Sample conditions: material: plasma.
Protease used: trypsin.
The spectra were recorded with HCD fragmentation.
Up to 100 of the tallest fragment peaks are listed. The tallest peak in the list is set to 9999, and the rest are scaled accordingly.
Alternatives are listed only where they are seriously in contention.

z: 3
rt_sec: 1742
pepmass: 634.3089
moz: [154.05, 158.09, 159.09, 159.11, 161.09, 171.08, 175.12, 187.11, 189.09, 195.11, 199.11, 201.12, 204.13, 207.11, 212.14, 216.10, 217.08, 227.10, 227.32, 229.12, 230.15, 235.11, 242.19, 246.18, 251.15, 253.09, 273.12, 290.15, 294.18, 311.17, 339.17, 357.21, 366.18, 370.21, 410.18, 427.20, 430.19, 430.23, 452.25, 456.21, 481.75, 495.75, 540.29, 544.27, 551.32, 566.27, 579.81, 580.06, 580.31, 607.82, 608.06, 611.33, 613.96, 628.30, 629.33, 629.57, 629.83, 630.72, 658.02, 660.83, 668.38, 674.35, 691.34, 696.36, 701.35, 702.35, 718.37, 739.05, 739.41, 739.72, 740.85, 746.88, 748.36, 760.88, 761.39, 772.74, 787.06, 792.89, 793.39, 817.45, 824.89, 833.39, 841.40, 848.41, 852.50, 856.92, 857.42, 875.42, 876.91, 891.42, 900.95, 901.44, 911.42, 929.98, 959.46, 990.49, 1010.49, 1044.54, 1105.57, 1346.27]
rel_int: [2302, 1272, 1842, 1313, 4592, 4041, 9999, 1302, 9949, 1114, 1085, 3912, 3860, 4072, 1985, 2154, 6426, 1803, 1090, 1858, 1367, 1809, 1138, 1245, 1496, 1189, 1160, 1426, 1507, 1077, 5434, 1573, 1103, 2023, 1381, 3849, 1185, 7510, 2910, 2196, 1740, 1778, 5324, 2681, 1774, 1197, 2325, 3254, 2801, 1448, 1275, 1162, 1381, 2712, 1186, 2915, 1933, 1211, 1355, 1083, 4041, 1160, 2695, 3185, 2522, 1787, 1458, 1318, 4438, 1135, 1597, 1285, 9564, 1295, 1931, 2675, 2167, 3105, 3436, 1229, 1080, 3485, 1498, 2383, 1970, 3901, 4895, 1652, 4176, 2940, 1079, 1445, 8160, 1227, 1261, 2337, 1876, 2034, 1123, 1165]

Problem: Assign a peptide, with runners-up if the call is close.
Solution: TSQCTLKEVYGFNPEGK (prob. 0.99)

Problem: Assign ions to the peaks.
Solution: 204.13 y2; 430.23 y4; 544.27 y5; 691.34 y6; 748.36 y7; 911.42 y8; 456.21 y8(2+); 1010.49 y9; 792.89 y14(2+); 856.92 y15(2+); 189.09 b2; 891.42 b8; 990.49 b9; 495.75 b9(2+); 187.11 y2-NH3; 366.18 y7-NH3(2+); 848.41 y15-NH3(2+); 171.08 b2-H2O; 161.09 a2; 628.30 prec-H2O(3+); 357.21 int(KEV); 793.39 y14(2+)+i; 857.42 y15(2+)+i